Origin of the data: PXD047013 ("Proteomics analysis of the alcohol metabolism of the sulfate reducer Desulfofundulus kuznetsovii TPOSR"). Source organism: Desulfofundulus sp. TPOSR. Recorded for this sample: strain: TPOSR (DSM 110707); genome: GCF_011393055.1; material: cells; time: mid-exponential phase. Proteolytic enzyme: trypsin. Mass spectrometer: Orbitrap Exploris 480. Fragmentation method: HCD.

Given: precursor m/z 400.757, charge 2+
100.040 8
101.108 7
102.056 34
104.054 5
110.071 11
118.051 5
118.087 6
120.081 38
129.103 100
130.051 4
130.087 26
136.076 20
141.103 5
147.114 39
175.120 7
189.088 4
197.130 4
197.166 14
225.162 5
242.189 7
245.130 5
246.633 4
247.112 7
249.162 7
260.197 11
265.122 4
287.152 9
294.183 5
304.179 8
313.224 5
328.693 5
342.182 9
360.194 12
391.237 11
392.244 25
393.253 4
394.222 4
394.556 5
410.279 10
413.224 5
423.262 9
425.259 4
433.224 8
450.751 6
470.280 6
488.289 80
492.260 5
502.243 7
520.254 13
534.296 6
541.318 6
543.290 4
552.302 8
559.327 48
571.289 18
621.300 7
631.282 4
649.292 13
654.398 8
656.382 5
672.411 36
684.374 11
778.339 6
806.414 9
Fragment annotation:
| m/z | ion |
|---|---|
| 147.11 | y1 |
| 294.18 | y2 |
| 391.24 | y3 |
| 488.29 | y4 |
| 559.33 | y5 |
| 672.41 | y6 |
| 242.19 | b2 |
| 313.22 | b3 |
| 410.28 | b4 |
| 654.40 | b6 |
| 129.10 | y1-H2O |
| 130.09 | y1-NH3 |
| 470.28 | y4-H2O |
| 225.16 | b2-NH3 |
| 393.25 | b4-NH3 |
| 197.13 | b4-NH3²⁺ |
| 101.11 | a1 |
| 392.24 | p-NH3²⁺ |
| 245.13 | int. PF |
| 342.18 | int. PPF |
| 413.22 | int. APPF |
| 120.08 | immonium F |
Rank 1: KLAPPFK, probability 0.99
Modified residues: none
Theoretical neutral mass: 799.4956 Da
Intensity explained: 58%
Backbone bonds with an ion: 6 of 6
Protein match: Protein RecA (recA, A0A1M6B8S5)
Measured neutral mass: 799.499 Da
Order taken from the database: none